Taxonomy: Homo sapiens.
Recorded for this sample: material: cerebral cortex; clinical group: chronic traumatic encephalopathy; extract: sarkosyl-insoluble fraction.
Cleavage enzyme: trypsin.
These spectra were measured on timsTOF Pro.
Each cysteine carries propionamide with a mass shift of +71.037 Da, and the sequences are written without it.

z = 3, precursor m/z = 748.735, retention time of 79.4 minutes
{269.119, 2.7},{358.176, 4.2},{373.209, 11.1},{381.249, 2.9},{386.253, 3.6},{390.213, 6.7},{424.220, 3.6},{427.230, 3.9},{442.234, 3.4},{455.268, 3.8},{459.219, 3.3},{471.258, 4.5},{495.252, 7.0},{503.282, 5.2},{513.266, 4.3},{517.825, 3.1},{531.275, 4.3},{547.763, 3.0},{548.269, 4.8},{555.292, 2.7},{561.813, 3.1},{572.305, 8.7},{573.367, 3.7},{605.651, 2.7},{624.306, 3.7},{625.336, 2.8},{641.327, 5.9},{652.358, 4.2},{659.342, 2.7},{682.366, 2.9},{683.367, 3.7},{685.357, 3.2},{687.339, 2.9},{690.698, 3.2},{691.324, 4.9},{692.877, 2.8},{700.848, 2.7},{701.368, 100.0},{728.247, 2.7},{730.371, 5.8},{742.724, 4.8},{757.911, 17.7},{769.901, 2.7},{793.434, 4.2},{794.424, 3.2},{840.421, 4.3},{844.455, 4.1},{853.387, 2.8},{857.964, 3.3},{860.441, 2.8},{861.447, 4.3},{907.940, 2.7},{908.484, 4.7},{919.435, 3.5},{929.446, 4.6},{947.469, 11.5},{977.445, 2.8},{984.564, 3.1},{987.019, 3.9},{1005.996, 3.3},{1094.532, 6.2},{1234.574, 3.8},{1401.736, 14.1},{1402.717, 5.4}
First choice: ASLTGTQALPPLFSLGYHQSR
Match probability: 99%
Competing matches: nothing close
Modifications: none
Elemental formula: C101H158N28O30
Theoretical neutral mass: 2243.1699 Da
Share of listed intensity explained: 59%
Bond coverage: 10 of 20
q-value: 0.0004
Protein: Neutral alpha-glucosidase AB (GANAB, Q14697)
Taxon: Homo sapiens
Peptide ends: one end was not made by the enzyme
Peak assignments: internal GTQA = 358.176; b4+ = 373.209; y3+ = 390.213; internal PPLF = 455.268; a6+ = 503.282; b6-H2O+ = 513.266; b6+ = 531.275; y9++ = 547.763; b7-H2O+ = 641.327; b7+ = 659.342; y12++ = 701.368; b8+ = 730.371; parent-H2O+++ = 742.724; y13++ = 757.911; y14++ = 793.434; y7+ = 860.441; y8-H2O+ = 929.446; y8+ = 947.469; y18++ = 987.019; y9+ = 1094.532; y12+ = 1401.736